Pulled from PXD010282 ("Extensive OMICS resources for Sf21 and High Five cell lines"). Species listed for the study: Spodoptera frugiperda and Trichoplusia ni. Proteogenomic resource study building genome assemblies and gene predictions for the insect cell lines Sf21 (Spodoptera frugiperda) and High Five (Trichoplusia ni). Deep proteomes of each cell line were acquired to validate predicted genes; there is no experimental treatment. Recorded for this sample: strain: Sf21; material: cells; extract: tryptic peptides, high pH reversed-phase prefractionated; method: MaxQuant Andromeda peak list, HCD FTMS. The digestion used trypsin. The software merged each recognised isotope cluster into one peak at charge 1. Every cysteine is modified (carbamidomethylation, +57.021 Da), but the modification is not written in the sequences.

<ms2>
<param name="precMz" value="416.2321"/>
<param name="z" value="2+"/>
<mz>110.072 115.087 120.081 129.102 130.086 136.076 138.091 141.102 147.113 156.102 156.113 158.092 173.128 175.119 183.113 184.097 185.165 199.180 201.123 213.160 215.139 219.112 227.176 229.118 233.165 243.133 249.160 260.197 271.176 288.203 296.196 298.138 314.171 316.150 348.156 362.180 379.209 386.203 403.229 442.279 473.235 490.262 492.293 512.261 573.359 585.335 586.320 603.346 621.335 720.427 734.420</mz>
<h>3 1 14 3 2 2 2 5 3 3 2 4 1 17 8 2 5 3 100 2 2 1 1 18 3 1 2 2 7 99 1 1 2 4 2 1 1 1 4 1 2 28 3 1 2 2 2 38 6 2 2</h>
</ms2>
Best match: DLISDLR
Match probability: 0.90
Also possible: DILSDLR, 0.05
I/L variants: identical fragment masses.
Mods: none
Calculated monoisotopic mass: 830.4498 Da
Matched intensity: 78%
Backbone bonds with an ion: 5 of 6
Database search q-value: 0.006
Matched peaks (best match): y1-NH3 (158.09), y1 (175.12), internal LI-CO (199.18), a2 (201.12), internal LI (227.18), b2 (229.12), y2-NH3 (271.18), y2 (288.20), internal ISD-H2O (298.14), internal ISD (316.15), y3-NH3 (386.20), y3 (403.23), y4-NH3 (473.24), y4 (490.26), y5-H2O (585.34), y5-NH3 (586.32), y5 (603.35)